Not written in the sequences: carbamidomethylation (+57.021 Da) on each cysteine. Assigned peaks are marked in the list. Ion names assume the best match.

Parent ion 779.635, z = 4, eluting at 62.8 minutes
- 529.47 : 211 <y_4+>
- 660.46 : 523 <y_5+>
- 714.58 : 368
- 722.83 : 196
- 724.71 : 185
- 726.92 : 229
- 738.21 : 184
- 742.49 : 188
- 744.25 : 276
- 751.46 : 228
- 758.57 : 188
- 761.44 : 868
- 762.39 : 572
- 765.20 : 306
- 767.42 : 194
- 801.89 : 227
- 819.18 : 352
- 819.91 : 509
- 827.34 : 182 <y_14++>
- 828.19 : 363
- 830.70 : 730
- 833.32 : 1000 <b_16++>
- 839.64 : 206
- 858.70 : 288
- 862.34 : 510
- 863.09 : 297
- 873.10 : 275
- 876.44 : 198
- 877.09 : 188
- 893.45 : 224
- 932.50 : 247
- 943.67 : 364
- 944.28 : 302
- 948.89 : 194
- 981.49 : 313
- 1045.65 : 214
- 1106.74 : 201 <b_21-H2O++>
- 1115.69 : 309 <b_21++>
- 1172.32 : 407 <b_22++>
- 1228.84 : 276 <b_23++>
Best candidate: AFDEAISDLDSLGEDSYKDSALIMQLLR 0.60

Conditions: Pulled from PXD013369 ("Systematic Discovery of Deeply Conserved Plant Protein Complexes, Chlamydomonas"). In terms of species, the sample is from Chlamydomonas reinhardtii. Conditions of this sample: run type: fraction series; material: whole cells; fraction: 50. The proteins had been digested by trypsin. Ions fragmented via CID. Fragments were measured at unit resolution, so match them within 0.5 m/z.